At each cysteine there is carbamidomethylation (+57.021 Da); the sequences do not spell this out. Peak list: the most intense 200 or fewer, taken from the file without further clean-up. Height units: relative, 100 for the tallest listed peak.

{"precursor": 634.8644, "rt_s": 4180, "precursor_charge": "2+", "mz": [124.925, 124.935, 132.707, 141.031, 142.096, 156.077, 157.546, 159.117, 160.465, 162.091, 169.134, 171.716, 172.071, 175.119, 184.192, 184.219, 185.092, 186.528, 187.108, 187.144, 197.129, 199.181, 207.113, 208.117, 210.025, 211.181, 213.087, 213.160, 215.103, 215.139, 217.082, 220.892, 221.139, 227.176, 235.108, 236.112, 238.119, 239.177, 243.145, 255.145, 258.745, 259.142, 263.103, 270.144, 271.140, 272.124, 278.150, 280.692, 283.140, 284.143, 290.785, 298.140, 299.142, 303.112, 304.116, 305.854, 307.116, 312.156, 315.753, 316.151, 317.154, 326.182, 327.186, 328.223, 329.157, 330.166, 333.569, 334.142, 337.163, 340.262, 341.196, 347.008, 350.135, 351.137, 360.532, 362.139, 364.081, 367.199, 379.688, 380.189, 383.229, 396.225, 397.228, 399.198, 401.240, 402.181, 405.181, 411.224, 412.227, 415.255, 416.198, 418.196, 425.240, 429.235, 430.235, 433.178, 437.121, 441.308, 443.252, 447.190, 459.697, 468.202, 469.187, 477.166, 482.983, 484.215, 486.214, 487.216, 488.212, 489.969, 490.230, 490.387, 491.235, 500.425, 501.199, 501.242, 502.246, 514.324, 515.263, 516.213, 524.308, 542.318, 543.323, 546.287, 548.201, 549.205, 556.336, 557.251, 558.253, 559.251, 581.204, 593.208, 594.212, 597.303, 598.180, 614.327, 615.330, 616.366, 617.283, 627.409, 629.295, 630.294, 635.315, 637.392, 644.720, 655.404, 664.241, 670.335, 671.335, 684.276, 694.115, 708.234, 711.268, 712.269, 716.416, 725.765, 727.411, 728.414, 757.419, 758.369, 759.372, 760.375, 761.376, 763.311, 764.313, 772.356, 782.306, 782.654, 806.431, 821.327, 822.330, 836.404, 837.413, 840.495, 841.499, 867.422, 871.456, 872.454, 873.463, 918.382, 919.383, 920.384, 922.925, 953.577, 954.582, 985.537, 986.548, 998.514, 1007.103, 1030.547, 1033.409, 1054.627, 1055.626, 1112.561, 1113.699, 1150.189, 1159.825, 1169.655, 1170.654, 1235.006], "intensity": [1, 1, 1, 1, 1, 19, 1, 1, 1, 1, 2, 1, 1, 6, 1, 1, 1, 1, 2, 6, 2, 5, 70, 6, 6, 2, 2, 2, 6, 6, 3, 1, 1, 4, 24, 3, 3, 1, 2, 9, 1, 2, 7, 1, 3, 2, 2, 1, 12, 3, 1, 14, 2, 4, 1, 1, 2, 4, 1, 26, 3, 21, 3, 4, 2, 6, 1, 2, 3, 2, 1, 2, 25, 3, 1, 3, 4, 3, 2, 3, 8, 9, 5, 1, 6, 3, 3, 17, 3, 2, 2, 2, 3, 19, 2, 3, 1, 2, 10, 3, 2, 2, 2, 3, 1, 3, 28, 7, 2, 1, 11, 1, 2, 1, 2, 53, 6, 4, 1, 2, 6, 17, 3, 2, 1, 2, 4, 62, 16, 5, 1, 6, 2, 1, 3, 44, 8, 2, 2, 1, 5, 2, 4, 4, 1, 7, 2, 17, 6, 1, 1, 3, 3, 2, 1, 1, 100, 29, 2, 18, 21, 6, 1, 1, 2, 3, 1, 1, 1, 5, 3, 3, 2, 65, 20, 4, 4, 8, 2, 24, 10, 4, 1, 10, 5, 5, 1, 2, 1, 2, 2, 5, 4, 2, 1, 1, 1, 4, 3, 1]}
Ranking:
1. VDTLIIIPNDR, 0.99
Modified residues: none; Theoretical neutral mass: 1267.7136 Da; Precursor mass error: +0.5 ppm; Bonds covered: 8 of 10; Protein match: Cell division protein FtsZ (ftsZ, A0A916KM83); Residues: 157-167; Observed mass: 1267.714 Da
Fragment matches:
- y1, 175.119
- y4, 501.242
- y5, 614.327
- y6, 727.411
- y7, 840.495
- y8, 953.577
- y9, 1054.627
- y10, 1169.655
- b2, 215.103
- b3, 316.151
- b4, 429.235
- b5, 542.318
- b6, 655.404
- y4-17, 484.215
- y5-17, 597.303
- b3-18, 298.140
- b4-18, 411.224
- b5-18, 524.308
- b6-18, 637.392
- a2, 187.108
- a4, 401.240
- a5, 514.324
- a6, 627.409
- internal TL-28, 187.144
- internal TL-18, 197.129
- internal LI-28, 199.181
- internal TL, 215.139
- internal DT, 217.082
- internal LI, 227.176
- internal DTL-18, 312.156
- internal TLI, 328.223
- internal DTL, 330.166
- internal LII, 340.262
- internal TLII, 441.308
- internal DTLI, 443.252
- b3-18 iso1, 299.142
- b3 iso1, 317.154
- b4-18 iso1, 412.227
- b4 iso1, 430.235
- y4 iso1, 502.246
- b5 iso1, 543.323
- y5 iso1, 615.330
- y6 iso1, 728.414
- y7 iso1, 841.499
- y8 iso1, 954.582
- y9 iso1, 1055.626
- y10 iso1, 1170.654

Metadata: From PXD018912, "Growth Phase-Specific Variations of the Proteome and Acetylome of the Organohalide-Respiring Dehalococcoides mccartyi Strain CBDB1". Source species: Dehalococcoides mccartyi CBDB1. The study examines how the proteome and the lysine acetylome of the organohalide-respiring bacterium Dehalococcoides mccartyi strain CBDB1 change across growth phases when it grows on 1,2,3-trichlorobenzene. Triplicate cultures were harvested in exponential and stationary phase. A second experiment also covered the inoculum and a control culture without electron acceptor, alongside transcript quantification of reductive dehalogenase genes. Sample conditions: strain: CBDB1; material: cells; medium: carbonate-buffered synthetic medium with acetate, hydrogen and 1,2,3-trichlorobenzene. The proteins were cleaved with trypsin.